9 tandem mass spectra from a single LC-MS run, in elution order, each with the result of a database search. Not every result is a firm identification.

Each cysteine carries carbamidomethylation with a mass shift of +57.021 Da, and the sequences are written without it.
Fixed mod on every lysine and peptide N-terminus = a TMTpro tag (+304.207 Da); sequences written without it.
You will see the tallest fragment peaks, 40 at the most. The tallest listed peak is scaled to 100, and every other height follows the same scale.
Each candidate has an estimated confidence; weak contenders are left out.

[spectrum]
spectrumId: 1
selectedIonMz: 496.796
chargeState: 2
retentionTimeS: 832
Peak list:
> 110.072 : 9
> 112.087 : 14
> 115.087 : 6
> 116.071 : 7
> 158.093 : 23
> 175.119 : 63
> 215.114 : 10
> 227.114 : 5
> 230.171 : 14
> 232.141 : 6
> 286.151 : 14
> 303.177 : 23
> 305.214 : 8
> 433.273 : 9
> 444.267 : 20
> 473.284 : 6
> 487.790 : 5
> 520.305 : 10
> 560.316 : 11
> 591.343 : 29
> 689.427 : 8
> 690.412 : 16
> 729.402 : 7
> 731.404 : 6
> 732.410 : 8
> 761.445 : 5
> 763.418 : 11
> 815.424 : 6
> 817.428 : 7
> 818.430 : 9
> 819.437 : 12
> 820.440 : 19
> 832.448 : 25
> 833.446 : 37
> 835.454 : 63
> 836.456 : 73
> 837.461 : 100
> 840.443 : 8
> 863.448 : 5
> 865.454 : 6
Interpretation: QSAVAGR
How sure: fairly confident
Theoretical neutral mass: 991.5735 Da
Cleavages seen: 6 of 6
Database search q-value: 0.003
Residues whose order the peaks leave open: none
Identified fragments: 112.087: imm R-NH3 | 158.093: y_1-NH3 | 175.119: y_1 | 215.114: y_2-NH3 | 232.141: y_2 | 286.151: y_3-NH3 | 303.177: y_3 | 305.214: tag ion | 433.273: b_1 | 473.284: y_5 | 487.790: parent-H2O(2+) | 520.305: b_2 | 560.316: y_6 | 591.343: b_3 | 690.412: b_4 | 761.445: b_5

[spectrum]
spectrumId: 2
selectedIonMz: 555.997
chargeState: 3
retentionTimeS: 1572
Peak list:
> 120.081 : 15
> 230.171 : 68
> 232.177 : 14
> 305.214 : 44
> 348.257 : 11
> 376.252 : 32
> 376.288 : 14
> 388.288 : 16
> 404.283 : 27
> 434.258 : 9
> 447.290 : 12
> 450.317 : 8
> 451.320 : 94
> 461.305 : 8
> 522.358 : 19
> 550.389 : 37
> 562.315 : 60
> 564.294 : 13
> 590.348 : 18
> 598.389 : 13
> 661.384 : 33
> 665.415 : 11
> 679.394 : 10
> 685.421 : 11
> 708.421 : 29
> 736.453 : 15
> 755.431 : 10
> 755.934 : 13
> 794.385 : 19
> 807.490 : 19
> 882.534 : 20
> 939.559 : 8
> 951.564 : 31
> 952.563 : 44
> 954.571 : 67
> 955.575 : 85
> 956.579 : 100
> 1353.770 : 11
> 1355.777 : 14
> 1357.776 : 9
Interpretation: ELQERPSAK
How sure: tentative
Identified fragments: 305.214: tag ion | 434.258: b_1 | 451.320: y_1 | 522.358: y_2 | 564.294: b_7-NH3(2+)

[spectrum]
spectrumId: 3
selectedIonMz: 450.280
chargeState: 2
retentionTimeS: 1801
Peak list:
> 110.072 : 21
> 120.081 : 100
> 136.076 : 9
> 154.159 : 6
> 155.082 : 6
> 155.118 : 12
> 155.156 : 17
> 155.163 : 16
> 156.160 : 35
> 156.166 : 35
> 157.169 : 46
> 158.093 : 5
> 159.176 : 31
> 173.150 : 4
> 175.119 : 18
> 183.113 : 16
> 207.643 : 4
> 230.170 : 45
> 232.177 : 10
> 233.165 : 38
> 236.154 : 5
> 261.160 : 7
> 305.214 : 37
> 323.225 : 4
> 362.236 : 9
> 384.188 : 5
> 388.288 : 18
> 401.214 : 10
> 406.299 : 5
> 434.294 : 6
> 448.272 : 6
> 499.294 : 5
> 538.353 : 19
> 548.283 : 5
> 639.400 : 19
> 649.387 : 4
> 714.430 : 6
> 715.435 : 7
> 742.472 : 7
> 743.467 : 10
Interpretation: no peptide assigned

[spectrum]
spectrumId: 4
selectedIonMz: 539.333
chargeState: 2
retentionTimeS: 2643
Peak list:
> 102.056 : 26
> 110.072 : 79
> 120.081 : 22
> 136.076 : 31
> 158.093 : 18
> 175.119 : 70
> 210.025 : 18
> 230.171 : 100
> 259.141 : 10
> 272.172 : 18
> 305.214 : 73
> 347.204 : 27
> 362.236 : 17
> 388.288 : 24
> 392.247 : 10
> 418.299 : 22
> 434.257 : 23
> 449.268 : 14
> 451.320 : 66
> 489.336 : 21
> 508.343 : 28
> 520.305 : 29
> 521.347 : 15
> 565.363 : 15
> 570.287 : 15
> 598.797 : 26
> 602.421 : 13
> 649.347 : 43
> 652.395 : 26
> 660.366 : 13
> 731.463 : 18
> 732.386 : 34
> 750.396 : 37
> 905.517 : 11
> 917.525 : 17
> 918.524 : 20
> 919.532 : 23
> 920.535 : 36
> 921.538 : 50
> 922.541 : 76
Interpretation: LALEATR
How sure: leaning
Identified fragments: 102.056: imm E | 158.093: y_1-NH3 | 175.119: y_1 | 259.141: y_2-NH3 | 305.214: tag ion | 347.204: y_3 | 418.299: b_1 | 489.336: b_2 | 602.421: b_3 | 660.366: y_6 | 731.463: b_4
Looks chimeric with: GSAETLVSNK [z=3] - 449.268: b_2 | 451.320: y_1 | 520.305: b_3 | 565.363: y_2 | 649.347: b_4 | 652.395: y_3 | 750.396: b_5

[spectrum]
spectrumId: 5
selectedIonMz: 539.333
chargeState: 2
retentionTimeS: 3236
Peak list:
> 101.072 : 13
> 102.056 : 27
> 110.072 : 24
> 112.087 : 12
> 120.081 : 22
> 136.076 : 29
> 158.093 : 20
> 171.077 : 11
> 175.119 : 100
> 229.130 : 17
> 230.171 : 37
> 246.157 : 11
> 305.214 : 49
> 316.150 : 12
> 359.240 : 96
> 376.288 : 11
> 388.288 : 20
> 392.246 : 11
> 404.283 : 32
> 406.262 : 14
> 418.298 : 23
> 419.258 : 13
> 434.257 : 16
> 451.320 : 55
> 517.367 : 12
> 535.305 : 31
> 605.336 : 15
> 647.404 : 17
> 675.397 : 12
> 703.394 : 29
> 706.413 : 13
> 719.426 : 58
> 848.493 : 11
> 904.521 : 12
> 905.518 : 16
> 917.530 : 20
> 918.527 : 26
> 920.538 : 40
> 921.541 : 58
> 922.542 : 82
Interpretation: VLSDIAR
How sure: tentative
Could also be: VISDLAR (doubtful)
Identified fragments (top candidate): 112.087: imm R-NH3 | 158.093: y_1-NH3 | 175.119: y_1 | 229.130: y_2-NH3 | 246.157: y_2 | 305.214: tag ion | 316.150: internal-LSD | 359.240: y_3 | 376.288: a_1 | 404.283: b_1 | 517.367: b_2 | 719.426: b_4

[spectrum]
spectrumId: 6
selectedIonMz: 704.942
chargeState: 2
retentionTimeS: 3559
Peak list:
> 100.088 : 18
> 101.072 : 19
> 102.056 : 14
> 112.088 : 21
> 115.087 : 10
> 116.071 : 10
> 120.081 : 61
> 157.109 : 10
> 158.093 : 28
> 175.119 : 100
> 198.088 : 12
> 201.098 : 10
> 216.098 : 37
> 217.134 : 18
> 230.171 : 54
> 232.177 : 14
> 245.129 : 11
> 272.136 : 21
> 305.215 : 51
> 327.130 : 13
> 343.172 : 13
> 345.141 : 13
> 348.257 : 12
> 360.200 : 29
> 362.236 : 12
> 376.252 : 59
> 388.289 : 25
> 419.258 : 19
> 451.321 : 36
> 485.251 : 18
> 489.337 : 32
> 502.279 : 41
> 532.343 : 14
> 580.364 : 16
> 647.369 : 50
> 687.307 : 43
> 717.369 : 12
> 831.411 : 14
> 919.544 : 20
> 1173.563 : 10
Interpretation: unidentified

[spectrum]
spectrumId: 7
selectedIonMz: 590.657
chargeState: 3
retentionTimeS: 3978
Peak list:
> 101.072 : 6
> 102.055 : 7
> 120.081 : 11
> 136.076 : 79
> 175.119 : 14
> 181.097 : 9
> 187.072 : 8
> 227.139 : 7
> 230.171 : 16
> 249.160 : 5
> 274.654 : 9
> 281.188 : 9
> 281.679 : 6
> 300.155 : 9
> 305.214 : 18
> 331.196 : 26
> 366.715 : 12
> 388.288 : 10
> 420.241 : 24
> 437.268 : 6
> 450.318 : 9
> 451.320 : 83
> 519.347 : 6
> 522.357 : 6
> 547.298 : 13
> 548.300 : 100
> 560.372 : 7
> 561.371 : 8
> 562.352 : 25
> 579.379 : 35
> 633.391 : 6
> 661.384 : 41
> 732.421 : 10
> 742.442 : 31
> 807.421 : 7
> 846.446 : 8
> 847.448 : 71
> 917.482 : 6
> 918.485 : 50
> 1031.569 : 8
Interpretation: unidentified

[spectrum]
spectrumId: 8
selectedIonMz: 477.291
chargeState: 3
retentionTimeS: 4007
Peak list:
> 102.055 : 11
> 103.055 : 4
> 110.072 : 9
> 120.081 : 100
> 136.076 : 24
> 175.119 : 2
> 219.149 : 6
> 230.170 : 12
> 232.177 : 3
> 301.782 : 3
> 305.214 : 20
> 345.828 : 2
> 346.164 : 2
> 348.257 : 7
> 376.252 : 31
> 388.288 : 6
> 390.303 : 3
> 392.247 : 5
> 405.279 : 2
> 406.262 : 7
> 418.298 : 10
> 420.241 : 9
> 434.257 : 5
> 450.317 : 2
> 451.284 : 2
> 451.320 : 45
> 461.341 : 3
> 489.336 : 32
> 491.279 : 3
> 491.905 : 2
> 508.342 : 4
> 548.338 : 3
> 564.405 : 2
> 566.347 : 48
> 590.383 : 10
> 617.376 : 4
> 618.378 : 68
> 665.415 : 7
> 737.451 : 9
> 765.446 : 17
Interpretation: ALEFVDK
How sure: fairly confident
Theoretical neutral mass: 1428.8474 Da
Cleavages seen: 6 of 6
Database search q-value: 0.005
Residues whose order the peaks leave open: none
Identified fragments: 102.055: imm E | 120.081: imm F | 305.214: tag ion | 348.257: a_1 | 376.252: b_1 | 451.320: y_1 | 461.341: a_2 | 489.336: b_2 | 548.338: y_2-H2O | 566.347: y_2 | 590.383: a_3 | 618.378: b_3 | 665.415: y_3 | 737.451: a_4 | 765.446: b_4

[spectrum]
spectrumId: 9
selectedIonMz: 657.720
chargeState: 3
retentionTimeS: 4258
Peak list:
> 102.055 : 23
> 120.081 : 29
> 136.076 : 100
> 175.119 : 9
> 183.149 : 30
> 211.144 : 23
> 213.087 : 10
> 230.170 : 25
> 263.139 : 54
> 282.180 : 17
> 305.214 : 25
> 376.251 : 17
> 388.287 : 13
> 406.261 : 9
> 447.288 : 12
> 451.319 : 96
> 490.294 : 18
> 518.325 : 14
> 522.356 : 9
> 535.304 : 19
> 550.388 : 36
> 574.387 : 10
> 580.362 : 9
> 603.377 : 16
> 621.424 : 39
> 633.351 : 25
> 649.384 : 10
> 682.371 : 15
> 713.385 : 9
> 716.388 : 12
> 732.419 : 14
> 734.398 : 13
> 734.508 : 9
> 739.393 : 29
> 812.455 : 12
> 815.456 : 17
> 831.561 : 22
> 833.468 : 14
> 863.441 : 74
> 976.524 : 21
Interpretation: unassigned

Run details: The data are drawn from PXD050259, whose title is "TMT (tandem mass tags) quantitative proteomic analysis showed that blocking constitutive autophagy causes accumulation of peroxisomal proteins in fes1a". Sample species: Arabidopsis thaliana. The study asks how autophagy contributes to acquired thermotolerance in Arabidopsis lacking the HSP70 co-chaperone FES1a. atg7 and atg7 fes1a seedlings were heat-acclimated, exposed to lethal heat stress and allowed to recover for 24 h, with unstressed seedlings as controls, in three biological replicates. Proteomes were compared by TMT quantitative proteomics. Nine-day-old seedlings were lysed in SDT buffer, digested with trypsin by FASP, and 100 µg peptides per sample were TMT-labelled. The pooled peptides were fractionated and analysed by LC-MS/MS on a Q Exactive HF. Sample details: material: seedlings; medium: MS solid medium. Protein cleavage by trypsin. The instrument was Q Exactive HF, and the fragmentation method was HCD.